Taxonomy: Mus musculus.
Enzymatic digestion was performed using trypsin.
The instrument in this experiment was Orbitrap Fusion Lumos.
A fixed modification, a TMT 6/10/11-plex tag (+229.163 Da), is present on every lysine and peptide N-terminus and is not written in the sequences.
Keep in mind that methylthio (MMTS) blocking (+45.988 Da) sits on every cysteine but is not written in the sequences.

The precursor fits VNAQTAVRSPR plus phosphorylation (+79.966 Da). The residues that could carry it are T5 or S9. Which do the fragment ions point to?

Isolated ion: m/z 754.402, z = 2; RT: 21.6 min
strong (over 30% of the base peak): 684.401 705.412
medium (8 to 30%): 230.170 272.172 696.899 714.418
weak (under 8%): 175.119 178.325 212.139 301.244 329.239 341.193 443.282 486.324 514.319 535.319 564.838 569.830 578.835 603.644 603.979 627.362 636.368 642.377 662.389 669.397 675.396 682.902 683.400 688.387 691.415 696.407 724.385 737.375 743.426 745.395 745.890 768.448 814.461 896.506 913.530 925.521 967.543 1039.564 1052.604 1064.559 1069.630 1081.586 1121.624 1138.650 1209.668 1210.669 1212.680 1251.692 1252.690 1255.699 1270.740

Ion evidence (b8²⁺ at 535.319, b6 at 814.461 and b7 at 913.530) fits S9, not T5. The modified site is S9, giving VNAQTAVRS(ph)PR.

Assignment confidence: high, 99%
Explained peaks:
175.12: y1
230.17: whole tag
272.17: y2
301.24: a1
329.24: b1
341.19: y3-H3PO4
443.28: b2
486.32: a3
514.32: b3
535.32: b8²⁺
569.83: b9-H3PO4²⁺
642.38: b4
705.41: precursor-H3PO4²⁺
743.43: b5
745.40: precursor-H2O²⁺
745.89: precursor-NH3²⁺
768.45: y7-H3PO4
814.46: b6
896.51: b7-NH3
913.53: b7
967.54: y9-H3PO4
1052.60: b8-NH3
1069.63: b8
1081.59: y10-H3PO4
1138.65: b9-H3PO4